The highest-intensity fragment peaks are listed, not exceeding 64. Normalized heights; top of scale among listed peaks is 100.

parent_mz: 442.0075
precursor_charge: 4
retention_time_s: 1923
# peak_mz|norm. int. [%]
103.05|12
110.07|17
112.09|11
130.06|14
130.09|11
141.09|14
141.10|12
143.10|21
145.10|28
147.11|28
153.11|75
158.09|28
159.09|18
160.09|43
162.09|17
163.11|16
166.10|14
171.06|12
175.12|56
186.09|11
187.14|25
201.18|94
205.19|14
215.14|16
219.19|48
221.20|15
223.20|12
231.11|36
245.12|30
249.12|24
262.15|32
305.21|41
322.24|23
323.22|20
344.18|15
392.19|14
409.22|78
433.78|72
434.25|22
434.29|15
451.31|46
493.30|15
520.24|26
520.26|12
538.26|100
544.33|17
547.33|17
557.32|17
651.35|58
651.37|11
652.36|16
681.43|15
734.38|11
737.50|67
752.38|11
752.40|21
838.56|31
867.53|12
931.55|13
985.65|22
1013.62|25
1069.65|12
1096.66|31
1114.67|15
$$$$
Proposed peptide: (+304.21)-K(+304.21)EFTLEFSR, 0.99
Molecular formula: C67[13C]14H129N19[15N]2O22
Calculated mass: 1764.0031 Da
Error: -1.3 ppm
Intensity explained: 43%
Backbone bonds with an ion: 8 of 8
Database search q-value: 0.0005
Neutral mass: 1764.001 Da
Residues the ladder does not order: none
Peak labels: imm(R-NH3) 112.09, y1-NH3 158.09, y1 175.12, internal-FT-H2O 231.11, y2-NH3 245.12, internal-FT 249.12, y2 262.15, y3-NH3 392.19, y3 409.22, b2 2+ 433.78, y4-H2O 520.24, y4 538.26, y5 651.35, y6-H2O 734.38, b1 737.50, a2 838.56, b3 1013.62, b4-H2O 1096.66, b4 1114.67

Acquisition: The material is from Mus musculus. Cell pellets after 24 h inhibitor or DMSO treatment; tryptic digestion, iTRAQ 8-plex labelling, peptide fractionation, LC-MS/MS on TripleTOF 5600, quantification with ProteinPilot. Digestion: trypsin. Instrument for these spectra: TripleTOF 5600.